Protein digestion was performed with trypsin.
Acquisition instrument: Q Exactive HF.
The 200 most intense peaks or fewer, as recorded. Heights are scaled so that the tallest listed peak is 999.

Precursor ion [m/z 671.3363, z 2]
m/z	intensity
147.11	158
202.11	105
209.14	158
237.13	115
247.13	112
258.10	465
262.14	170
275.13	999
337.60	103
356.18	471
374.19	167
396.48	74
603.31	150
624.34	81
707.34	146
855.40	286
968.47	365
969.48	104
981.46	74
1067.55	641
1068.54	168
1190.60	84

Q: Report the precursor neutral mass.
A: Mass (neutral) 1340.658 Da, computed as (m/z − 1.00728) × 2.

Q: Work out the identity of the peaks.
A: y1 147.11, y2 262.14, y5 603.31, y7 855.40, y8 968.47, y9 1067.55, b2 275.13, b3 374.19, b5 624.34, b8 981.46, b3-H2O 356.18, a2 247.13, internal HV-CO 209.14, internal HV 237.13, y8 13C 969.48, y9 13C 1068.54

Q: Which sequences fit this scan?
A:
#1 HHVLHDQNVDK	very high, 99%

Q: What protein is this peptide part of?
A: 2-oxoglutarate dehydrogenase complex component E1 (OGDH, Q02218), residues 687 to 697.

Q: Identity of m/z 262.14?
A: Assignment for m/z 262.14: y2, i.e. the last 2 residues (DK), charge 1+.

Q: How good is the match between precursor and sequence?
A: We calculate m/z 671.3365, so the error is -0.4 ppm.

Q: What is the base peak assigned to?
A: Peak at m/z 275.13, assigned b2: the first 2 residues (HH), charge 1+.